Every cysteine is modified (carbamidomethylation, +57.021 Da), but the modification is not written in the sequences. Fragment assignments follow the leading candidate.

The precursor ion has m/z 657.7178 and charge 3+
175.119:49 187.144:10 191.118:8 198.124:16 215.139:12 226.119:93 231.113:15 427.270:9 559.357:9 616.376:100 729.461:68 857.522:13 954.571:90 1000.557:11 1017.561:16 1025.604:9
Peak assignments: 175.12: y(1), 198.12: PQ-CO internal, 226.12: PQ internal, 427.27: b(4), 559.36: y(5), 616.38: y(6), 729.46: y(7), 857.52: y(8), 954.57: y(9), 1000.56: b(10)-NH3, 1017.56: b(10), 1025.60: y(10)
Suggested sequence: LKGQLSAFTAPQLGSLAIR
P(correct): 0.90
Runners-up: none close
Elemental formula: C89H151N25O25 | Share of listed intensity explained: 91% | Cleavages seen: 8 of 18 | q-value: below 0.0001

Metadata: The biological material was derived from Microbacterium sp. Conditions of this sample: strain: HG3. The proteins were cleaved with trypsin. Data acquired on Q Exactive HF.